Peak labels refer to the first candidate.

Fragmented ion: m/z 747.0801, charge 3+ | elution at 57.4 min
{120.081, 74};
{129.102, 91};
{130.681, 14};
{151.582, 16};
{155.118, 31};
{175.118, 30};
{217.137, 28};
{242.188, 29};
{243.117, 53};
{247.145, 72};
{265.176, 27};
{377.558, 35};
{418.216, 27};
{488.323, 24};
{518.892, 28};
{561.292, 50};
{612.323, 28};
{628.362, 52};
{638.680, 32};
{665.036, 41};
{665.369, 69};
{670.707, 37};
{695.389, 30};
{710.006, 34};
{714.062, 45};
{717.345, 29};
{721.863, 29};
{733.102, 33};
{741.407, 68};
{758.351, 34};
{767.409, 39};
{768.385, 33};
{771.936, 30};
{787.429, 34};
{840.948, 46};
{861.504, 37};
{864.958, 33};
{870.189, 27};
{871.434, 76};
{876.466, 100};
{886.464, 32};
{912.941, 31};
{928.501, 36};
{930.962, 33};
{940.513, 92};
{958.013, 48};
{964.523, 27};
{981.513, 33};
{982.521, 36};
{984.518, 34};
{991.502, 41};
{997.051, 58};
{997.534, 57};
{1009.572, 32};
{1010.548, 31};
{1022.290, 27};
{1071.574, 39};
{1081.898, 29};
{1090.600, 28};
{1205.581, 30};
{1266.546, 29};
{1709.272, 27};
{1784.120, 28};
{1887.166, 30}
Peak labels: 175.118 y1 +R; 758.351 y6; 871.434 y7 +I; 984.518 y8 +L; 561.292 y9++ +H; 767.409 y13++; 840.948 y14++ +F; 876.466 y15++ +A; 940.513 y16++ +K; 997.051 y17++ +L; 665.036 y17+++; 714.062 y18+++ +F; 247.145 b2 +VF; 488.323 b4 +LK; 628.362 b11++; 741.407 p-NH3+++; 120.081 imm. F; 665.369 y17+++ iso1
Likeliest peptide: VFLKAFALLDHLITHSEER (firm, 99%)
Monoisotopic mass: 2238.2161 Da

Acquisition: Experimental condition: run type: standard. For these spectra the fragmentation method was HCD. These are synthetic peptides, not a digest.